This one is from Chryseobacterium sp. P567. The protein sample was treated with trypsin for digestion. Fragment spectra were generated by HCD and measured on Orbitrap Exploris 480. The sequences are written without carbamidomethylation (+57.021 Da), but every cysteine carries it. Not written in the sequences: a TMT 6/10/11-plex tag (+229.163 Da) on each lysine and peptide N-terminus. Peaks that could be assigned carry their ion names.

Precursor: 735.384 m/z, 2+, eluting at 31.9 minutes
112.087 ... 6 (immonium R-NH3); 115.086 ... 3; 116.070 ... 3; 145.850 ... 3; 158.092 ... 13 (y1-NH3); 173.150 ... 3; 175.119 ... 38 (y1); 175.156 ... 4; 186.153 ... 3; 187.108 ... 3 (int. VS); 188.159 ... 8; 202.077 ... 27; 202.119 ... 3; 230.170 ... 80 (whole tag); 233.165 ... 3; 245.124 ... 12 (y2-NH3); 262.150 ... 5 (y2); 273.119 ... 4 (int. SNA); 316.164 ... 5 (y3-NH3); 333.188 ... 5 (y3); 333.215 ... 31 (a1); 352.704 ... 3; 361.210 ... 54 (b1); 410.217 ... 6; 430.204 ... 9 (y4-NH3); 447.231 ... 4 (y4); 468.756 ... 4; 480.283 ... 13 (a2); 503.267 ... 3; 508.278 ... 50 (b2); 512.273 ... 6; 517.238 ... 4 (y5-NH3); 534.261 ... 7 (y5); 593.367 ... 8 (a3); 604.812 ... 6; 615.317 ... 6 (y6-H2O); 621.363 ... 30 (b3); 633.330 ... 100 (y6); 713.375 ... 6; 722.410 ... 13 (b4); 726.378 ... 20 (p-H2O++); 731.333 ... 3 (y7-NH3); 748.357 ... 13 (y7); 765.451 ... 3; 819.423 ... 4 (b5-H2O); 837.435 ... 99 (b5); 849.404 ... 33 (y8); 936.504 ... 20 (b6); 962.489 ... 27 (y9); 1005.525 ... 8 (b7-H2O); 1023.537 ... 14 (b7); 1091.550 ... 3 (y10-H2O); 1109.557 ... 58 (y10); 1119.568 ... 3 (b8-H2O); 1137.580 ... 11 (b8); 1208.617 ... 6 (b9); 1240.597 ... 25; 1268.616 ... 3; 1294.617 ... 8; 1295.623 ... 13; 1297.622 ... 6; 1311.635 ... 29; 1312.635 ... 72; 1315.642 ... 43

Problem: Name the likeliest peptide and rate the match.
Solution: MFITDVSNASR, 99%

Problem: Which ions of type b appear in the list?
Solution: b1, b2, b3, b4, b5, b6, b7, b8 and b9.